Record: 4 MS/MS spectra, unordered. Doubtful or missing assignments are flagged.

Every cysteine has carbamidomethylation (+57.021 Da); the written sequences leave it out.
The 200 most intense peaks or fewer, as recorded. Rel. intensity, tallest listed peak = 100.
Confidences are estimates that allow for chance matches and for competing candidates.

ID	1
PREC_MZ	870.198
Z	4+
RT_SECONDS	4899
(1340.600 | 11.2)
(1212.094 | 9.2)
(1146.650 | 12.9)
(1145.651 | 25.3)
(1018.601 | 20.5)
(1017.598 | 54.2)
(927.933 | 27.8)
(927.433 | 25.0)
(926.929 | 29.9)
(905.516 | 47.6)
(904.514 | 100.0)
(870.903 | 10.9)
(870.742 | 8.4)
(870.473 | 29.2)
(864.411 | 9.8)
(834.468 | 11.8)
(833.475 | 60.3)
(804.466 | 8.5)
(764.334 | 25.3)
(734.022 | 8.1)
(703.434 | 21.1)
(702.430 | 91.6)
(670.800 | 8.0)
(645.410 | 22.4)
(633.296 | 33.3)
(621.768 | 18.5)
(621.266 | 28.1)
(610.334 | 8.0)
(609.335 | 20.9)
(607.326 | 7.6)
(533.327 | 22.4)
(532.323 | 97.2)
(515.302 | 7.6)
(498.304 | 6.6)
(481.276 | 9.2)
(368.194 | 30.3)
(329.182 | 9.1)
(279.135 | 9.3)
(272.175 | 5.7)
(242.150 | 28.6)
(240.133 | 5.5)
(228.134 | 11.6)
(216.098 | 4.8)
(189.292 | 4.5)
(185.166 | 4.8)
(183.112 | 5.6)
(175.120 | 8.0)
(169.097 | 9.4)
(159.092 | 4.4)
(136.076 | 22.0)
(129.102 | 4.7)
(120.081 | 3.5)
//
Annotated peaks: 175.120 is y_1 +R; 532.323 is y_4 +PLF; 645.410 is y_5 +I; 702.430 is y_6 +G; 833.475 is y_7 +M; 904.514 is y_8 +A; 1017.598 is y_9 +I; 1145.651 is y_10 +Q; 242.150 is b_2 +LQ; 607.326 is b_5 +VEH; 864.411 is b_7 +PC; 621.266 is b_10 2+ +TEM[Oxidation]; 1340.600 is b_11 +V; 670.800 is b_11 2+; 926.929 is b_16 2+; 515.302 is y_4-NH3; 169.097 is int(PA); 228.134 is int(QV); 240.133 is int(PAA); 368.194 is int(PAAQ); 481.276 is int(PAAQL); 609.335 is int(PAAQLQ); 120.081 is immonium F; 533.327 is y_4 isotope; 610.334 is int(PAAQLQ) isotope; 621.768 is b_10 2+ isotope; 703.434 is y_6 isotope; 905.516 is y_8 isotope; 927.433 is b_16 2+ isotope; 927.933 is b_16 2+ 2nd isotope; 1018.601 is y_9 isotope; 1146.650 is y_10 isotope
Plausible peptides:
1. LQVEHPCTEM[Oxidation]VADVNLPAAQLQIAMGIPLFR - fairly high
Modified residues: oxidation on M10 | Molecular formula: C153H249N41O45S3 | Explained intensity: 80% | Bonds covered: 14 of 30 | Protein match: Acetyl-CoA carboxylase 1 (Acaca, Q5SWU9) | Order not fixed by the main ion series: L1-Q2, V3-H5, P6-C7, T8-M10, A12-L16, P17-L21, P28-F30

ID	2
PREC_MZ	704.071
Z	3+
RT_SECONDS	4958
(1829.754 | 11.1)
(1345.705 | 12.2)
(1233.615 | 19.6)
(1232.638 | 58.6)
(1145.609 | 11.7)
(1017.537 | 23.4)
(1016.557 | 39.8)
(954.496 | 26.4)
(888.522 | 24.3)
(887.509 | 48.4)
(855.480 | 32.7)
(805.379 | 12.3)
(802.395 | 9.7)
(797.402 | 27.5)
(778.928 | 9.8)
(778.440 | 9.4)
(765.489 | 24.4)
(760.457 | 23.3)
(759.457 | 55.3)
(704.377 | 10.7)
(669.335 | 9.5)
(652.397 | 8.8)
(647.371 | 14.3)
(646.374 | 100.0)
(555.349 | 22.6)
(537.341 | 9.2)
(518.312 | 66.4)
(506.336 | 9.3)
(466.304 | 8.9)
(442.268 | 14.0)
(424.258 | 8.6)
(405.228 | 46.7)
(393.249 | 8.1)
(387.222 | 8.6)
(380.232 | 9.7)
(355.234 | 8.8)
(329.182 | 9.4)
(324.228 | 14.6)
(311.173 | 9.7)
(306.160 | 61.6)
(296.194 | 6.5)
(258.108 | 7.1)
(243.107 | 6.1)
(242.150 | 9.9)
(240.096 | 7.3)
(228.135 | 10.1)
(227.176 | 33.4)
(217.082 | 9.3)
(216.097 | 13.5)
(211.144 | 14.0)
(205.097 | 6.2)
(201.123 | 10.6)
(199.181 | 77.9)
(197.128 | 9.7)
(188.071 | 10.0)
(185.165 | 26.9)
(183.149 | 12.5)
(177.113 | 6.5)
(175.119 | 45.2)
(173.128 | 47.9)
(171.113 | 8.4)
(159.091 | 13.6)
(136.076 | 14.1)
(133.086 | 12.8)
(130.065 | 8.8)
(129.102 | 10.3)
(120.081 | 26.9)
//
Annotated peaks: 175.119 is y_1 +R; 306.160 is y_2 +M; 405.228 is y_3 +V; 518.312 is y_4 +L; 646.374 is y_5 +Q; 759.457 is y_6 +L; 380.232 is y_6 2+; 887.509 is y_7 +Q; 1016.557 is y_8 +E; 1145.609 is y_9 +E; 1232.638 is y_10 +S; 1345.705 is y_11 +L; 778.440 is y_13 2+ +PL; 227.176 is b_2 +LL; 355.234 is b_4 +GA; 442.268 is b_5 +S; 555.349 is b_6 +L; 652.397 is b_7 +P; 765.489 is b_8 +L; 424.258 is b_5-H2O; 537.341 is b_6-H2O; 199.181 is a_2; 171.113 is int(LG); 173.128 is int(SL-CO); 183.149 is int(LP-CO); 201.123 is int(SL); 211.144 is int(LP); 216.097 is int(GAS); 217.082 is int(SE); 242.150 is int(QL); 258.108 is int(EQ); 324.228 is int(LPL); 329.182 is int(LGAS); 647.371 is y_5 isotope; 760.457 is y_6 isotope
Plausible peptides:
1. LLGASLPLLSEEQLQLVMR - high
Modified residues: none | Molecular formula: C94H164N24O28S | Explained intensity: 69% | Bonds covered: 16 of 18 | Protein match: Myb-binding protein 1A (Mybbp1a, Q7TPV4) | Order not fixed by the main ion series: G3-A4

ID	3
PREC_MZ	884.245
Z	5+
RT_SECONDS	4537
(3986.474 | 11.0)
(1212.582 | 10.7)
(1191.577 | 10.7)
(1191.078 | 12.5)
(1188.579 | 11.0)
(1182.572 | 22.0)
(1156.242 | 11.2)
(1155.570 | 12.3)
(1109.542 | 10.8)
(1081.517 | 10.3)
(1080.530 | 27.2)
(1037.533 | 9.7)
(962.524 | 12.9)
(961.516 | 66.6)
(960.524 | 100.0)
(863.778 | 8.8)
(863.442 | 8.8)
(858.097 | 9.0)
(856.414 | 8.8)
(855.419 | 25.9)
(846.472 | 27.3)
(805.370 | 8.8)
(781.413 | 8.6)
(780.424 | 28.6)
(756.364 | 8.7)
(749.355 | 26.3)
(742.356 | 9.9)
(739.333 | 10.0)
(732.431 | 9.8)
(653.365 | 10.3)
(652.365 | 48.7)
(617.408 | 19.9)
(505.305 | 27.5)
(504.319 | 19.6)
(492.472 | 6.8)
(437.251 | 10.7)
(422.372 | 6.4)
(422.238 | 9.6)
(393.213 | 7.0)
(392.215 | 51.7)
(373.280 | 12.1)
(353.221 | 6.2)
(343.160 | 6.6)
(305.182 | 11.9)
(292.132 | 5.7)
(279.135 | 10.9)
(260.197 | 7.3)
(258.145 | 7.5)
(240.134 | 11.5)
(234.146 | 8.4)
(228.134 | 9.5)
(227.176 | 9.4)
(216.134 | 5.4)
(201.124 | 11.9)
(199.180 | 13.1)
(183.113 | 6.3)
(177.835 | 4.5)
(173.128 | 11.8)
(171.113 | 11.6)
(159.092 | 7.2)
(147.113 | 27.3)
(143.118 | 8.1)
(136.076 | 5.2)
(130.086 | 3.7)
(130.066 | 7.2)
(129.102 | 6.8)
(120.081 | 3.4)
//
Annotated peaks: 147.113 is y_1 +K; 260.197 is y_2 +I; 373.280 is y_3 +L; 504.319 is y_4 +M; 617.408 is y_5 +I; 732.431 is y_6 +D; 846.472 is y_7 +N; 960.524 is y_8 +N; 171.113 is b_2 +LG; 756.364 is b_7; 855.419 is b_8 +V; 129.102 is y_1-H2O; 130.086 is y_1-NH3; 739.333 is b_7-NH3; 143.118 is a_2; 343.160 is int(DNI); 437.251 is int(SIVH); 120.081 is immonium F; 136.076 is immonium Y
Plausible peptides:
1. LGEDNINVVEGNEQFISASKSIVHPSYNSNTLNNDIMLIK - fairly high
Modified residues: none | Molecular formula: C191H306N52O66S | Explained intensity: 33% | Bonds covered: 11 of 39 | Protein match: Serine protease 1 (PRSS1, P00760) | Order not fixed by the main ion series: L1-G2, E3-N7, V9-L32

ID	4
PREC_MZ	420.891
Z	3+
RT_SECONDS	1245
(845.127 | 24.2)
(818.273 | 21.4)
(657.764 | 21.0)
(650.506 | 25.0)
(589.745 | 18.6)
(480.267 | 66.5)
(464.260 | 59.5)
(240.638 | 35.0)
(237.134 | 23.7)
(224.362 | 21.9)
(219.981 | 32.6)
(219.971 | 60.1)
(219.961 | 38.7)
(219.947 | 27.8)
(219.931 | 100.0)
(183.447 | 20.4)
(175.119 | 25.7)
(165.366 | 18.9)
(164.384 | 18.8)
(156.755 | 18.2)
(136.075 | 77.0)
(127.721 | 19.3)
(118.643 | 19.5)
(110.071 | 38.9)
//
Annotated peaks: 175.119 is y_1 +R; 480.267 is y_4 +PAH; 240.638 is y_4 2+; 237.134 is b_2 +HV; 464.260 is b_4 +VQ; 110.071 is immonium H; 136.075 is immonium Y
Plausible peptides:
1. HVVQPGYPAHR - medium

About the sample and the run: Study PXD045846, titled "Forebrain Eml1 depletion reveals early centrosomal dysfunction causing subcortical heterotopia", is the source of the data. The biological material was derived from Mus musculus. The protein sample was treated with trypsin for digestion. Recorded with HCD fragmentation (instrument: Q Exactive).